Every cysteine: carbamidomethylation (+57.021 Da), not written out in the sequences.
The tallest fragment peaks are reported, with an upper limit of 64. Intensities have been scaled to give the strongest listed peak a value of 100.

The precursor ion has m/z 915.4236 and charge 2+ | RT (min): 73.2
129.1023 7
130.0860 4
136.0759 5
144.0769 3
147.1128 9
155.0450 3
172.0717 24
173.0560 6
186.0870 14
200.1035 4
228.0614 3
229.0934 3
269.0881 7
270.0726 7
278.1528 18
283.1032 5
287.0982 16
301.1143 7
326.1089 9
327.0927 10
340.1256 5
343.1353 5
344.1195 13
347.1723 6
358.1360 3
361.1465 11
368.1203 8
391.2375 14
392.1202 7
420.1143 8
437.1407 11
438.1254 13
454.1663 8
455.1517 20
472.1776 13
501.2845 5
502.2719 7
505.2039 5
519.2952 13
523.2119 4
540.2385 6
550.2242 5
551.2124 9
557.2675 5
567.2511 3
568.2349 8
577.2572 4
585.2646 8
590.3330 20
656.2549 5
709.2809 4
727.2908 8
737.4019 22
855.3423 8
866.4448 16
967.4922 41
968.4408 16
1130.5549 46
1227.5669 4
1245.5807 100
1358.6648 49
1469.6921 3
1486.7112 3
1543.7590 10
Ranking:
1) NGDGQIDYTEFAQIMK (confident)
Modifications: none
Theoretical neutral mass: 1828.8302 Da
Matched intensity: 80%
Cleavages seen: 14 of 15
Protein: Calmodulin (SMACR_07478, A0A8S8ZKJ6)
Location: 135-150
Taxon: Sordaria macrospora
Neutral mass: 1828.833 Da
Peaks accounted for:
129.1023 7 y1-H2O
130.0860 4 y1-NH3
136.0759 5 Y immonium
144.0769 3 a2
147.1128 9 y1
155.0450 3 b2-NH3
172.0717 24 b2
173.0560 6 GD internal
186.0870 14 GQ internal
200.1035 4 AQ internal
228.0614 3 unknown
229.0934 3 unknown
269.0881 7 b3-H2O
270.0726 7 b3-NH3
278.1528 18 y2
283.1032 5 unknown
287.0982 16 b3
301.1143 7 DGQ internal
326.1089 9 b4-H2O
327.0927 10 b4-NH3
340.1256 5 unknown
343.1353 5 unknown
344.1195 13 b4
347.1723 6 FAQ internal
358.1360 3 GDGQ internal
361.1465 11 unknown
368.1203 8 unknown
391.2375 14 y3
392.1202 7 unknown
420.1143 8 unknown
437.1407 11 unknown
438.1254 13 unknown
454.1663 8 b5-H2O
455.1517 20 b5-NH3
472.1776 13 b5
501.2845 5 y4-H2O
502.2719 7 y4-NH3
505.2039 5 unknown
519.2952 13 y4
523.2119 4 unknown
540.2385 6 unknown
550.2242 5 unknown
551.2124 9 unknown
557.2675 5 y9-NH3 2+
567.2511 3 b6-H2O
568.2349 8 b6-NH3
577.2572 4 unknown
585.2646 8 b6
590.3330 20 y5
656.2549 5 unknown
709.2809 4 unknown
727.2908 8 unknown
737.4019 22 y6
855.3423 8 unknown
866.4448 16 y7
967.4922 41 y8
968.4408 16 unknown
1130.5549 46 y9
1227.5669 4 y10-H2O
1245.5807 100 y10
1358.6648 49 y11
1469.6921 3 y12-NH3
1486.7112 3 y12
1543.7590 10 y13

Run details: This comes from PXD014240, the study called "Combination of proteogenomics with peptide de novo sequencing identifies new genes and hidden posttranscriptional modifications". The material is from Sordaria macrospora. Protein cleavage by trypsin.